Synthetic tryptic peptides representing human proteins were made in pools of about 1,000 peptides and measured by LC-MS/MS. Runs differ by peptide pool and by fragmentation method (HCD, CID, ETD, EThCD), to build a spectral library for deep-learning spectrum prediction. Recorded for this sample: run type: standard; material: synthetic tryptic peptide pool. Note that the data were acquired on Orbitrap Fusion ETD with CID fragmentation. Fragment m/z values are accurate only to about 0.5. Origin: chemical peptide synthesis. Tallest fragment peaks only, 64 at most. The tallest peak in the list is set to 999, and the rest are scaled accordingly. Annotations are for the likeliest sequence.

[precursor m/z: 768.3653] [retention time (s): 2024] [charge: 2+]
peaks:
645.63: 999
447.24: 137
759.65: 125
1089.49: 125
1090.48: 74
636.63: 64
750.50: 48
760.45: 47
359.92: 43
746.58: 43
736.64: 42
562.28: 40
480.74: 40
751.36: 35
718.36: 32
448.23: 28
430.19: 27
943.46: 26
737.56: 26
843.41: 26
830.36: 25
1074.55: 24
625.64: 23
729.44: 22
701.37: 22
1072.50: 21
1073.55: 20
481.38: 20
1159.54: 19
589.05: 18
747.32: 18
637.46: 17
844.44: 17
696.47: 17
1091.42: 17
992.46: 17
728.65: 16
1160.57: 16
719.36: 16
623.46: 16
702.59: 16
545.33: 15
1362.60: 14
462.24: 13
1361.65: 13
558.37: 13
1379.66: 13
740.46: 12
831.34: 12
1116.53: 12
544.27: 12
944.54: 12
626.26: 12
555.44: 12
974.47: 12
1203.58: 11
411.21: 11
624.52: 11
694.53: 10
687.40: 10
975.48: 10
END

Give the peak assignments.
359.92 is y6^2+, 447.24 is y4 or b4, 480.74 is y8^2+, 562.28 is y5, 645.63 is y11^2+, 701.37 is y6-17, 718.36 is y6, 719.36 is y6 isotope, 759.65 is precursor-18^2+, 830.36 is y7-17, 831.34 is y7-17 isotope, 943.46 is y8-17, 944.54 is y8-17 isotope, 1089.49 is y9 or b9

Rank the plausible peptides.
1. MDLSELERDNTGR (confident, 99%)

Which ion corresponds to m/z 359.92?
m/z 359.92, ion y6^2+, the last 6 residues (RDNTGR), charge 2+.

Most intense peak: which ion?
m/z 645.63 is identified as y11^2+, representing the last 11 residues (LSELERDNTGR), charge 2+.

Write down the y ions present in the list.
y5, y6, y8 and y11.